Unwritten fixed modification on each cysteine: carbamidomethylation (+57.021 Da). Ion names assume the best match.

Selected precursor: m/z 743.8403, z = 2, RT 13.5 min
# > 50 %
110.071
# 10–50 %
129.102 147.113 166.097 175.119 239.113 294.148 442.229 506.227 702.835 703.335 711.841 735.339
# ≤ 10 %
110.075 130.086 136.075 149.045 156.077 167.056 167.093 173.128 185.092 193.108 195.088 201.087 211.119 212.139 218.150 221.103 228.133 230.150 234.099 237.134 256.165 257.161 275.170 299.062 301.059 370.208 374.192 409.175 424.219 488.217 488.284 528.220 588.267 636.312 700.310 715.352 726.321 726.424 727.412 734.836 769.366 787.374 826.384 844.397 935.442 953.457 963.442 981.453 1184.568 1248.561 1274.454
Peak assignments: 147.113: y1 +K, 294.148: y2 +M[Oxidation], 409.175: y3 +D, 506.227: y4 +P, 700.310: y6 +GH, 1248.561: y11, 239.113: b2 +HT, 787.374: b7, 844.397: b8 +G, 981.453: b9 +H, 129.102: y1-H2O, 130.086: y1-NH3, 230.150: y2-CH4SO, 442.229: y4-CH4SO, 488.217: y4-H2O, 636.312: y6-CH4SO, 1184.568: y11-CH4SO, 221.103: b2-H2O, 528.220: b5-H2O, 769.366: b7-H2O, 826.384: b8-H2O, 963.442: b9-H2O, 588.267: b11-H2O++, 211.119: a2, 953.457: a9, 711.841: prec-CH4SO++, 734.836: prec-H2O++, 167.093: internal GH-CO, 195.088: internal GH, 110.071: imm(H), 136.075: imm(Y), 735.339: prec-H2O++ 13C
Hits:
- HTGSYLQGHPDM[Oxidation]K [secure]
Precursor mass error: -0.7 ppm; Bonds covered: 7 of 12; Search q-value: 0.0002; Residues whose order the peaks leave open: H1-T2, G3-Q7

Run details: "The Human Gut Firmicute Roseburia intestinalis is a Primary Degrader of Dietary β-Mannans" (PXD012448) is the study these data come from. The sample was taken from Roseburia intestinalis L1-82. The sample: strain: L1-82; genome: PRJNA30005; medium: YCFA with 0.5% glucose; time: mid-exponential phase. Protein cleavage by trypsin. Recorded with HCD fragmentation (instrument: Q Exactive).